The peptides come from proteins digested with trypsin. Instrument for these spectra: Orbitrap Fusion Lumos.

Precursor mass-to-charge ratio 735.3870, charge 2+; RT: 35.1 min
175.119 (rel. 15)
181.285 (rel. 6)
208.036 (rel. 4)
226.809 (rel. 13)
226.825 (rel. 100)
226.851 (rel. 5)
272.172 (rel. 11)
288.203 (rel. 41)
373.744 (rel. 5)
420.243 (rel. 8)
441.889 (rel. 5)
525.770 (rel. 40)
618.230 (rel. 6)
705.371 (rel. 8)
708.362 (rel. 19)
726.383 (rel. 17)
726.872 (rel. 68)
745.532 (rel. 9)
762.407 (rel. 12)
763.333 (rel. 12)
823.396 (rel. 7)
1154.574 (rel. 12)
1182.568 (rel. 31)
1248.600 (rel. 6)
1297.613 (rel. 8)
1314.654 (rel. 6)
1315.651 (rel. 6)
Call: (+304.21)-DARDQYEIR [95%]
PTMs: a TMTpro tag on the N-terminus
Formula: C56[13C]7H101N17[15N]2O21
Mass error: -0.0 ppm
Observed mass: 1468.759 Da
Residues the ladder does not order: A2-R3, Q5-E7
Fragment ions:
* 175.119 = y1
* 288.203 = y2
* 420.243 = b1
* 525.770 = y8++
* 708.362 = y5
* 726.383 = prec-H2O++
* 726.872 = prec-NH3++
* 762.407 = b4
* 823.396 = y6
* 1154.574 = a7
* 1182.568 = b7